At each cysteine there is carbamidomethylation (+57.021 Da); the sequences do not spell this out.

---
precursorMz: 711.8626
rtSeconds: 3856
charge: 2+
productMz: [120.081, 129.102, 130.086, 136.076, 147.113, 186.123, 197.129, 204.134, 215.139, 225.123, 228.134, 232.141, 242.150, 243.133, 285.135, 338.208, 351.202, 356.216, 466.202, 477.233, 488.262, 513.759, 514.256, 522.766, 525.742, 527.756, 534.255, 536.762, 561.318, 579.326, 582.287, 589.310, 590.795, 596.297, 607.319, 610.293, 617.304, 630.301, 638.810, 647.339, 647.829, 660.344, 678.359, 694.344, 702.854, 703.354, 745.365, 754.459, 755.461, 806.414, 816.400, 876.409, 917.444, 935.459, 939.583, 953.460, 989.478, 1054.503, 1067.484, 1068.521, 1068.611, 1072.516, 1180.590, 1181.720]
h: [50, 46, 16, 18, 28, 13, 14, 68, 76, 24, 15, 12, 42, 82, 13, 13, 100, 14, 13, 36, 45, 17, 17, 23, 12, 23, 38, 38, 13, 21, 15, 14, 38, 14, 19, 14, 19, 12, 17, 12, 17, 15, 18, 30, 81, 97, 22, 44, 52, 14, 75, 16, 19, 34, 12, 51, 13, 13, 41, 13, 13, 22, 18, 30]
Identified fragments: 120.081 (Imm-F), 129.102 (y1-H2O), 130.086 (y1-NH3), 147.113 (y1), 186.123 (y2-H2O), 204.134 (y2), 215.139 (a2), 225.123 (b2-H2O), 228.134 (int. LN), 243.133 (b2), 285.135 (int. HF), 338.208 (b3-H2O), 351.202 (y3), 356.216 (b3), 466.202 (int. HAQE), 477.233 (y8++), 488.262 (y4), 525.742 (y9-NH3++), 527.756 (b9-H2O++), 534.255 (y9++), 536.762 (b9++), 579.326 (a5), 582.287 (y10-NH3++), 589.310 (b5-H2O), 590.795 (y10++), 607.319 (b5), 610.293 (b10++), 617.304 (y5), 638.810 (b11++), 647.339 (y11++), 660.344 (b6-H2O), 678.359 (b6), 702.854 (precursor-H2O++), 703.354 (precursor-H2O++ 13C), 745.365 (y6), 806.414 (b7), 816.400 (y7), 917.444 (b8-H2O), 935.459 (b8), 953.460 (y8), 1054.503 (b9-H2O), 1072.516 (b9), 1180.590 (y10)
ID: ELLNHAQEHFGK [secure]
Theoretical neutral mass: 1421.7052 Da
Mass error: +3.9 ppm
Matched intensity: 75%
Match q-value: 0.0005
Species: Bos taurus
Observed mass: 1421.711 Da
Termini: one end was not made by the enzyme

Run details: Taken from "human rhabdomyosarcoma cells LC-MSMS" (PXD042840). Sample organism: Homo sapiens. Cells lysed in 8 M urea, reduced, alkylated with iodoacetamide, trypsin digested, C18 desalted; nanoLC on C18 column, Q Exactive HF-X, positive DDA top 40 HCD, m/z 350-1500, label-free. Sample conditions: run type: blank. Digest: trypsin. Fragmented by HCD.